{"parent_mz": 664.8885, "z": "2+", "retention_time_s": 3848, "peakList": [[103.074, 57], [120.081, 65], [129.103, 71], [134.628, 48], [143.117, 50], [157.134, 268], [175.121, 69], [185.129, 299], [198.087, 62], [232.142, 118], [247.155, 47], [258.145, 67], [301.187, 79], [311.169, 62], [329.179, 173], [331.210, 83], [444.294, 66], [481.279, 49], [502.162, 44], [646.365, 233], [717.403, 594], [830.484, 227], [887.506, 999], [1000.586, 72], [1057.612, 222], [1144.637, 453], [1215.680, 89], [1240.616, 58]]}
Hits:
* IASGLGLAW(ox)IVGR, probable
Precursor error: +0.9 ppm | Backbone bonds with an ion: 12 of 12 | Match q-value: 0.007 | Protein: Glutathione S-transferase 3, mitochondrial (MGST3, O14880)
Identified fragments: a2 (157.13) | y1 (175.12) | b2 (185.13) | y2 (232.14) | internal SGL (258.15) | a4 (301.19) | b4-H2O (311.17) | b4 (329.18) | y3 (331.21) | y4 (444.29) | b6-H2O (481.28) | y5 (646.37) | y6 (717.40) | y7 (830.48) | y8 (887.51) | y9 (1000.59) | y10 (1057.61) | y11 (1144.64) | y12 (1215.68)

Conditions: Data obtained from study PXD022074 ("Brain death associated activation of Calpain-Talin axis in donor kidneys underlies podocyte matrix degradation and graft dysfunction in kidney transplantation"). Sample from Homo sapiens. Conditions of this sample: run type: fraction series; material: kidney cortex biopsy, pooled; fraction: gel slice 22. Protein cleavage by trypsin. Instrument of acquisition: Q Exactive HF.